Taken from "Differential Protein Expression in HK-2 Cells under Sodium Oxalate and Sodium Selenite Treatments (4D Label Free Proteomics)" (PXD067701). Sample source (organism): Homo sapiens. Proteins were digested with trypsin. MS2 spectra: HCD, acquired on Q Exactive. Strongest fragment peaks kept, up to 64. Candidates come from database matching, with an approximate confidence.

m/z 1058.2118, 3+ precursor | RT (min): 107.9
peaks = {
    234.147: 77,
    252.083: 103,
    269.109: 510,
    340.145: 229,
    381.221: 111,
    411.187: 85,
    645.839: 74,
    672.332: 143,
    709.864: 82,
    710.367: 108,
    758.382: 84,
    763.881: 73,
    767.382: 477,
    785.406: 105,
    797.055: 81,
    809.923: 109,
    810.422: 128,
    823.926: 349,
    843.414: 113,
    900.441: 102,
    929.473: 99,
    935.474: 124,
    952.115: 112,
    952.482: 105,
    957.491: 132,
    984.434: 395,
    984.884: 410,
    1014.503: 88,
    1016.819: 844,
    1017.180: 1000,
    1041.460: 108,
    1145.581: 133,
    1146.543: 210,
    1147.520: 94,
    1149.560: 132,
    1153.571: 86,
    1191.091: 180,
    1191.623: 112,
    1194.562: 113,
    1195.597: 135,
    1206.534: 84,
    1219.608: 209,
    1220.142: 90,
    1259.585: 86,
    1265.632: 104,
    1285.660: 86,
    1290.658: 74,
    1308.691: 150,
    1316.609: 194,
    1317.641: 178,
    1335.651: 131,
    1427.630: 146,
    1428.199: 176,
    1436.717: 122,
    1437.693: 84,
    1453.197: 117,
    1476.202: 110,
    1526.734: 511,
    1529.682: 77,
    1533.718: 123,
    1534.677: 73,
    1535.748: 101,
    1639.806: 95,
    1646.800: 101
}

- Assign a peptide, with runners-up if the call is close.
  {"MHAAYIRPGGVHQDLPLGLMDDIYQFSK": "confident"}

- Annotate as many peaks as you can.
  234.147 -> y2+, 672.332 -> y5+, 785.406 -> y6+, 900.441 -> y7+, 1259.585 -> y10+, 1316.609 -> y11+, 1526.734 -> y13+, 763.881 -> y13++, 269.109 -> b2+, 340.145 -> b3+, 411.187 -> b4+, 843.414 -> b7+, 1153.571 -> b11+, 1290.658 -> b12+, 645.839 -> b12++, 709.864 -> b13++, 1533.718 -> b14+, 767.382 -> b14++, 1646.800 -> b15+, 823.926 -> b15++, 957.491 -> b18++, 1194.562 -> b22++, 758.382 -> b14-H2O++, 710.367 -> b13++ M+1